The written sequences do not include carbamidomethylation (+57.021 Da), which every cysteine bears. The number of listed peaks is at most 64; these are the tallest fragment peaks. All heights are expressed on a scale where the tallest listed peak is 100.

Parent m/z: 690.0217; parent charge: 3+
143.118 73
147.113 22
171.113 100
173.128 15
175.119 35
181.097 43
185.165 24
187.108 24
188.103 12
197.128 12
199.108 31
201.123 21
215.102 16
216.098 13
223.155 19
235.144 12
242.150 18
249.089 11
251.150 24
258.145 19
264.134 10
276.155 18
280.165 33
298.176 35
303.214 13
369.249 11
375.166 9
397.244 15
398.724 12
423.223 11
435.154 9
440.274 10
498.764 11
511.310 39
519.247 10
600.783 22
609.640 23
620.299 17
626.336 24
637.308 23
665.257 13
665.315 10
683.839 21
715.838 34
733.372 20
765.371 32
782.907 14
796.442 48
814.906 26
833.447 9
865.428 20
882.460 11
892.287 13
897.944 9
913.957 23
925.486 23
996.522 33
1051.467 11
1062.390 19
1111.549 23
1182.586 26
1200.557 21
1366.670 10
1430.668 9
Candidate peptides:
  GLAPTVVTM(ox)ADAEGLDAHKR	99%
Formula: C87H146N26O30S | Error: +0.7 ppm | Share of listed intensity explained: 68% | Species: Aliivibrio salmonicida | Precursor neutral mass: 2067.043 Da | Residues whose order the peaks leave open: G1-L2, G14-L15
Fragment annotation: 175.119 [y_1]; 303.214 [y_2]; 440.274 [y_3]; 511.310 [y_4]; 626.336 [y_5]; 796.442 [y_7]; 398.724 [y_7 2+]; 925.486 [y_8]; 996.522 [y_9]; 498.764 [y_9 2+]; 1111.549 [y_10]; 1182.586 [y_11]; 665.315 [y_12 2+]; 1430.668 [y_13]; 715.838 [y_13 2+]; 765.371 [y_14 2+]; 814.906 [y_15 2+]; 865.428 [y_16 2+]; 913.957 [y_17 2+]; 609.640 [y_17 3+]; 171.113 [b_2]; 242.150 [b_3]; 1366.670 [y_13-CH4SO]; 683.839 [y_13-CH4SO 2+]; 733.372 [y_14-CH4SO 2+]; 782.907 [y_15-CH4SO 2+]; 143.118 [a_2]; 173.128 [internal-TV-CO]; 181.097 [internal-PT-H2O]; 199.108 [internal-PT]; 201.123 [internal-TV]; 249.089 [internal-TM(ox)]; 280.165 [internal-PTV-H2O]; 298.176 [internal-PTV]; 397.244 [internal-PTVV]; 435.154 [internal-TM(ox)AD]

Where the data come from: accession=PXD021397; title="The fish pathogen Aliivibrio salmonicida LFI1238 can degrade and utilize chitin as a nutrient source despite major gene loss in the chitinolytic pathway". This one is from Aliivibrio salmonicida LFI1238. Sample details: strain: LFI1238; medium: minimal medium with 1% beta-chitin as sole carbon source; time: mid-exponential phase. Cleaved with trypsin. Recorded with HCD fragmentation (instrument: Q Exactive).